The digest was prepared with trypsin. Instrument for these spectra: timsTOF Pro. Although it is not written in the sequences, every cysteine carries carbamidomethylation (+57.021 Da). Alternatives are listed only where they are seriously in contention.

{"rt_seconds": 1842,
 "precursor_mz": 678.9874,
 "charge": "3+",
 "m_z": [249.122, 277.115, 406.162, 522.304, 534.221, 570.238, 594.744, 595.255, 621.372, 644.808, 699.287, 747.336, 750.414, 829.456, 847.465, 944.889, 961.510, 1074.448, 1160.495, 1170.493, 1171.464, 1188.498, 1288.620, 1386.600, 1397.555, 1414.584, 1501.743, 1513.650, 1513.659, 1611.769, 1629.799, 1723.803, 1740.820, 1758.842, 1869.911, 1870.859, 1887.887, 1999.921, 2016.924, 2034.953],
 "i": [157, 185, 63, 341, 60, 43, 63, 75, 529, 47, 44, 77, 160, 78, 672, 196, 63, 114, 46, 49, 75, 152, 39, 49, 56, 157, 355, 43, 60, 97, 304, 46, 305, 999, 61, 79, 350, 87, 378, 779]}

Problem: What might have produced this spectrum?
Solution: FEEQGRPDDNPEVFVTR (0.99)

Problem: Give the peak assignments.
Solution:
a2	249.122
b2	277.115
b3	406.162
y4	522.304
b4	534.221
b10^2+	594.744
y5	621.372
y11^2+	644.808
b12-17^2+	699.287
b6	747.336
y6	750.414
y7-18	829.456
y7	847.465
y8	961.510
b9	1074.448
a10	1160.495
b10-18	1170.493
b10-17	1171.464
b10	1188.498
y11	1288.620
a12	1386.600
b12-17	1397.555
b12	1414.584
y13	1501.743
b13	1513.659
y14	1629.799
y15-18	1740.820
y15	1758.842
y16-17	1870.859
y16	1887.887
p	2034.953

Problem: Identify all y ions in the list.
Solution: y4, y5, y6, y7, y8, y11, y13, y14, y15 and y16.

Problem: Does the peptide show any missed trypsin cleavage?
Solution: Zero missed sites.

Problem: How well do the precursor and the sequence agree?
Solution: m/z calculated: 678.9887. Resulting error: -1.9 ppm.